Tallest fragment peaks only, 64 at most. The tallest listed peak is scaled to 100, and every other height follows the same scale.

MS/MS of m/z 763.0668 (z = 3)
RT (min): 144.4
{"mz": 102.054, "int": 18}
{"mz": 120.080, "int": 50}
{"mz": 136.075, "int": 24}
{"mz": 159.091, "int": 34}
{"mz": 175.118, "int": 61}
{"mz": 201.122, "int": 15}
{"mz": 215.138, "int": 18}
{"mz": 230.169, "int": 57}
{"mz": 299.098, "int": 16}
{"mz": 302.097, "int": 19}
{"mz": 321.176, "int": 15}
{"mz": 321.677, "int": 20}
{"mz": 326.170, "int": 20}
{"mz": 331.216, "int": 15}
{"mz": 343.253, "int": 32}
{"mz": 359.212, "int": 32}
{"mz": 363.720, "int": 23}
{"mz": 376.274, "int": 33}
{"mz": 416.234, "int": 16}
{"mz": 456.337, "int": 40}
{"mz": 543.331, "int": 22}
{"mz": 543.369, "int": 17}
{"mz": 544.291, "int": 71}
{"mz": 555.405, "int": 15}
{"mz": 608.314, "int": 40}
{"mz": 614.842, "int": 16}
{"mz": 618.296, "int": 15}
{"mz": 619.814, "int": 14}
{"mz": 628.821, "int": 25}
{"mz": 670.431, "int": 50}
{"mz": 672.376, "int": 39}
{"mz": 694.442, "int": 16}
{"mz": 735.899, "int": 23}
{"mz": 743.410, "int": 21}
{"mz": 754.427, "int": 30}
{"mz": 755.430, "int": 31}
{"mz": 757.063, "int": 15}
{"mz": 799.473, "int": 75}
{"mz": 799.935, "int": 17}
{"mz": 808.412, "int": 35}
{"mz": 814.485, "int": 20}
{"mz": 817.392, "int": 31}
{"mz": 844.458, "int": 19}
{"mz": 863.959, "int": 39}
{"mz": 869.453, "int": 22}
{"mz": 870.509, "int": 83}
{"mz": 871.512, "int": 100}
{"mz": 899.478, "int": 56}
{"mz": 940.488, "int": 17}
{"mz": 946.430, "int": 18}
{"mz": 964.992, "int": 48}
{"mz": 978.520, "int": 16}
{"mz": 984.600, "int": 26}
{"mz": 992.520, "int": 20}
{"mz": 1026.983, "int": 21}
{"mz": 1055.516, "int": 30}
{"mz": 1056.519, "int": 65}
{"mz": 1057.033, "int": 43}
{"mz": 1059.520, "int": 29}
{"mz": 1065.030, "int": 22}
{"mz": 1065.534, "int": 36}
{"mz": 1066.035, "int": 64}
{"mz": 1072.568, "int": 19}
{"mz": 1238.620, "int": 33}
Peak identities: [(175.12, "y1+ +R"), (618.30, "y5+"), (817.39, "y7+ +QA"), (946.43, "y8+ +E"), (1059.52, "y9+ +L"), (608.31, "y10++ +R"), (808.41, "y14++"), (964.99, "y17++ +ALE"), (359.21, "b1+ +[TMT6plex]-E"), (543.33, "b3+ +AL"), (672.38, "b4+ +E"), (743.41, "b5+ +A"), (844.46, "b6+ +T"), (1072.57, "b8+ +LD"), (614.84, "b9++ +R"), (735.90, "b11++ +LE"), (799.94, "b12++ +Q"), (863.96, "b14++ +AG"), (899.48, "b15++ +A"), (992.52, "b16++ +W"), (1057.03, "b17++ +E"), (331.22, "a1+"), (757.06, "parent-H2O+++"), (102.05, "imm(E)"), (159.09, "imm(W)"), (230.17, "whole tag")]
Likeliest peptide: [TMT6plex]-EALEATLDRLEQAGAWER
Estimated probability: 0.99
Other possibilities: none
Modified residues: a TMT 6/10/11-plex tag on the N-terminus
Monoisotopic mass: 2286.1807 Da
Mass error: -0.9 ppm
Explained intensity: 39%
Bonds covered: 15 of 17
Residues whose order the peaks leave open: A2-L3, L7-D8

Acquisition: Taxon: Felis catus. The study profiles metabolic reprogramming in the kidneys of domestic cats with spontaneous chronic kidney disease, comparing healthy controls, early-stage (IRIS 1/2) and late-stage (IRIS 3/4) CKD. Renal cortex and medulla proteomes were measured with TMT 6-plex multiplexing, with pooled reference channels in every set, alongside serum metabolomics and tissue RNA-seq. The sample: material: kidney cortex. Digestion was done with trypsin. The experiment used Orbitrap Fusion Lumos as its mass spectrometer.